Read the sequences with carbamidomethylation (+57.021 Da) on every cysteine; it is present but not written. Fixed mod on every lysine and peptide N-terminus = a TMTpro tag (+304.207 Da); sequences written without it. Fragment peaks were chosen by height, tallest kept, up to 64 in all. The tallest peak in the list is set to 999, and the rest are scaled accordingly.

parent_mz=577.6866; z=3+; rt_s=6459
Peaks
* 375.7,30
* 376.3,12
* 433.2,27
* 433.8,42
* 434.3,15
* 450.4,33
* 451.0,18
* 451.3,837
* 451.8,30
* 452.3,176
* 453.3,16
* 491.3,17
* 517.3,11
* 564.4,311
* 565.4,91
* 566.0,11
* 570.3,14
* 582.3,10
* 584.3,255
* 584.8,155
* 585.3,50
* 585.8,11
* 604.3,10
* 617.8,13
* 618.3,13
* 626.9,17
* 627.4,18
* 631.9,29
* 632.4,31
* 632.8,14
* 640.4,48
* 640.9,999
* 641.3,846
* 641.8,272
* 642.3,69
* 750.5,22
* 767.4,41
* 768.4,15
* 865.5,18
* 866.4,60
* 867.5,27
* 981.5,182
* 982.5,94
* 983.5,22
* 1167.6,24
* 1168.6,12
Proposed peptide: VLSYVDWIK
Estimated probability: 0.99
Modified residues: only the fixed ones; Mass error: +6.7 ppm; Matched intensity: 60%; Cleavages seen: 5 of 8; Measured neutral mass: 1730.038 Da; Residues the ladder does not order: V1-Y4
Annotation:
y1: 451.3
y2: 564.4
y2 M+1: 565.4
b7^2: 584.3
b8-H2O^2: 631.9
b8^2: 640.9
y3: 750.5
b4: 767.4
b4 M+1: 768.4
y4: 865.5
b5: 866.4
b5 M+1: 867.5
b6: 981.5
b6 M+1: 982.5
b7: 1167.6
b7 M+1: 1168.6

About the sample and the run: Sample source (organism): Macaca mulatta. Recorded for this sample: run type: fraction series; material: seminal fluid; mixed conditions: pre-THC, moderate THC, heavy THC and post-discontinuation samples plus pooled reference. Digestion of the proteins employed trypsin. Acquired on Orbitrap Fusion. The fragment scans are low resolution (about ±0.5 m/z).